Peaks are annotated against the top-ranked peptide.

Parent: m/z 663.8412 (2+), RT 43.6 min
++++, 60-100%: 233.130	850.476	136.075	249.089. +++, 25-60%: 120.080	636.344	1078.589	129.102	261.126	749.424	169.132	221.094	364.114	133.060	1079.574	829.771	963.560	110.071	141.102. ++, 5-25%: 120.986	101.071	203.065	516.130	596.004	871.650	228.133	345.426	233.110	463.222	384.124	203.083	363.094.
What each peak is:
636.344 → y5
749.424 → y6 +L
850.476 → y7 +T
963.560 → y8 +L
1078.589 → y9 +D
249.089 → b2 +M[Oxidation]T
364.114 → b3 +D
221.094 → a2
101.071 → immonium Q
120.080 → immonium F
Peptide candidates:
1. M[Oxidation]TDLTLSRVQF, 0.99
PTMs: oxidation on M1
Elemental formula: C57H95N15O19S
Theoretical neutral mass: 1325.6649 Da
Precursor mass error: +2.2 ppm
Share of listed intensity explained: 40%
Backbone bonds with an ion: 5 of 10
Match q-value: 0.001
Taxon: Homo sapiens
Order taken from the database: M1-T2, S7-F11

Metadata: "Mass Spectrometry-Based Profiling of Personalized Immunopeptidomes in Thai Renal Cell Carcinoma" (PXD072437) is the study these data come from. Derived from Homo sapiens. Recorded for this sample: material: kidney tumour tissue; clinical group: renal cell carcinoma; extract: HLA class I immunopeptides (W6/32 immunoprecipitation); fraction: 6. Enzyme field: none; sample not digested. Instrument: Q Exactive HF.